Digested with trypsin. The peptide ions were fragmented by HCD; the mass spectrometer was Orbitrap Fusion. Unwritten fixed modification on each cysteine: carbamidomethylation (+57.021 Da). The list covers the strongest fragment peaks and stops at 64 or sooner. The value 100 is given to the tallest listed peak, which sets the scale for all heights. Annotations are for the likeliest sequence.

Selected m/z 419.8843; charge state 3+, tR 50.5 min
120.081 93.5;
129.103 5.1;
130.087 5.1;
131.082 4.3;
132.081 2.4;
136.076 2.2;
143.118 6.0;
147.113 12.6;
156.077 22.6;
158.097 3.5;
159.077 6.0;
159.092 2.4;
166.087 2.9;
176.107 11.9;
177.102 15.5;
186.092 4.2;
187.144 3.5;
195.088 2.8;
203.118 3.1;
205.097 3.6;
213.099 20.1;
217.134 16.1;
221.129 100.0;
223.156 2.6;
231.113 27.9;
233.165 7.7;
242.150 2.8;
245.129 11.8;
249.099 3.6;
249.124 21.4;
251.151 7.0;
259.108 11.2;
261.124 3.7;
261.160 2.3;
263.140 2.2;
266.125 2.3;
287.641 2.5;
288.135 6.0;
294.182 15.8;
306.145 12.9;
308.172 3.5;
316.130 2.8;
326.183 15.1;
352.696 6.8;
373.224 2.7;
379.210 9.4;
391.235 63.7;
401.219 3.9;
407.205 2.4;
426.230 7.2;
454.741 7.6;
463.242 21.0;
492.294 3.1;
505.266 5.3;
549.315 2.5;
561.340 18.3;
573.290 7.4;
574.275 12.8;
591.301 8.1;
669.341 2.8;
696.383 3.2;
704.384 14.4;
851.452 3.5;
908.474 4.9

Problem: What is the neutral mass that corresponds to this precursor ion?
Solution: 1256.631 Da, found by subtracting 1.00728 from the m/z and multiplying the difference by 3.

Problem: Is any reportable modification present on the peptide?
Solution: No, there is none to report.

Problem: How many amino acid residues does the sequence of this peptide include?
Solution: The peptide has 11 residues.

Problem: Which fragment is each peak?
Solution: a2 221.129, immonium F 120.081, b2-H2O 231.113, y1 156.077, b2 249.124, y4 463.242, y2 213.099, int GF-CO 177.102, y3 326.183, y6 704.384, int FTG 306.145, y5-NH3 574.275, int LQH 379.210, y5 591.301, int FL-CO 233.165, y8²⁺ 454.741, y7²⁺ 426.230, int HL 251.151, y6²⁺ 352.696, int FTG-H2O 288.135, int TG 159.077, y9²⁺ 505.266, y8 908.474, int TG-CO 131.082, int GF 205.097, y3-H2O 308.172, y7 851.452, int LQHL 492.294, int LQ 242.150, y2-H2O 195.088, int HL-CO 223.156, y5-NH3²⁺ 287.641, int QH 266.125, int FL 261.160

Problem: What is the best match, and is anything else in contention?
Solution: TFTGFLQHLGH
Assignment confidence: 0.99

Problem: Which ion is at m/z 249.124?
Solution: The peak at m/z 249.124 is b2: the first 2 residues (TF), charge 1+.

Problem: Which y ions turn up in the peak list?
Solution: y1, y2, y3, y4, y5, y6, y7, y8 and y9.

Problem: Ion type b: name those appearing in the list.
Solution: b2.